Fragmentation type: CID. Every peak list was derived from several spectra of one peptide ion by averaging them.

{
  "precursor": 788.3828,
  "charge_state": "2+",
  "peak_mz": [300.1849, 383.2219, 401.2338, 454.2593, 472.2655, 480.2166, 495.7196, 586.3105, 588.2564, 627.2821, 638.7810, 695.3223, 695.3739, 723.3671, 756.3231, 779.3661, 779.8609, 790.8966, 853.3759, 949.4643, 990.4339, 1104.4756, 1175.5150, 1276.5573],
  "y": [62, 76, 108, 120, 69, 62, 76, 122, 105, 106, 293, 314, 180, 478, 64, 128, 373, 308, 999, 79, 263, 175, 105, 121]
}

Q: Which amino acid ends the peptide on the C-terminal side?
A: Arginine [R].

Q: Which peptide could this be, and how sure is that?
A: SVITANHPEFSSMR (prob. 99%)

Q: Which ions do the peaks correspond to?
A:
* 480.2166 = y4
* 627.2821 = y5
* 756.3231 = y6
* 853.3759 = y7
* 990.4339 = y8
* 495.7196 = y8(2+)
* 1104.4756 = y9
* 1175.5150 = y10
* 588.2564 = y10(2+)
* 1276.5573 = y11
* 638.7810 = y11(2+)
* 695.3223 = y12(2+)
* 300.1849 = b3
* 401.2338 = b4
* 472.2655 = b5
* 586.3105 = b6
* 723.3671 = b7
* 949.4643 = b9
* 383.2219 = b4-H2O
* 454.2593 = b5-H2O
* 695.3739 = a7
* 779.3661 = precursor-H2O(2+)
* 779.8609 = precursor-NH3(2+)

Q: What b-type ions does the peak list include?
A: b3, b4, b5, b6, b7 and b9.